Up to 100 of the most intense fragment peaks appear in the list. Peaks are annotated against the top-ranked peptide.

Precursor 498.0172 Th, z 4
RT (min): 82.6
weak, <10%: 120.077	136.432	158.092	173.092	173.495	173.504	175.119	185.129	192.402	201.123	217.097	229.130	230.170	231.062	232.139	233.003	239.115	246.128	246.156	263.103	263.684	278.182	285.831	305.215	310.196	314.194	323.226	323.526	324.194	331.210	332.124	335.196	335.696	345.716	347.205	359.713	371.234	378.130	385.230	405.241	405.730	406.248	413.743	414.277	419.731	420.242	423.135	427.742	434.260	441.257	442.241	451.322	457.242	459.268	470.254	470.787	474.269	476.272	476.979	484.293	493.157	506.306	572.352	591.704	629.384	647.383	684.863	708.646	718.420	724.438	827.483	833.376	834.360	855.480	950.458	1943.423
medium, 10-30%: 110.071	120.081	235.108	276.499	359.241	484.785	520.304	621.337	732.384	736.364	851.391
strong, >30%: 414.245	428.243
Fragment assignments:
175.119  y1
246.156  y2
359.241  y3
474.269  y4
621.337  y5
736.364  y6
851.391  y7
950.458  y8
647.383  b3
324.194  b3²⁺
718.420  b4
359.713  b4²⁺
855.480  b5
428.243  b5²⁺
285.831  b5³⁺
484.785  b6²⁺
323.526  b6³⁺
520.304  b7²⁺
347.205  b7³⁺
684.863  b10²⁺
158.092  y1-NH3
229.130  y2-NH3
457.242  y4-NH3
833.376  y7-H2O
834.360  y7-NH3
419.731  b5-NH3²⁺
476.272  b6-NH3²⁺
827.483  a5
185.129  internal-LA
231.062  internal-N(+0.98)D
235.108  internal-DF-CO
263.103  internal-DF
378.130  internal-N(+0.98)DF
493.157  internal-N(+0.98)DFD
110.071  Imm-H
120.081  Imm-F
305.215  cleaved tag
First choice: (+304.21)-RGEAHLAVN(+0.98)DFDLAR
Confidence in the match: confident, 99%
Not ruled out: none
Precursor error: -0.2 ppm
Bonds covered: 12 of 14
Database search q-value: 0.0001
Source protein: Peptidyl-prolyl cis-trans isomerase FKBP4 (Fkbp4, P30416)
Residues: 359-373
Protein's organism: Mus musculus
Measured neutral mass: 1988.040 Da
Order taken from the database: R1-E3

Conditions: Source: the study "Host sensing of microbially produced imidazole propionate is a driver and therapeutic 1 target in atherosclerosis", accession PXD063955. The sample material stems from Mus musculus. The protease used was trypsin. Acquisition: HCD on Orbitrap Fusion.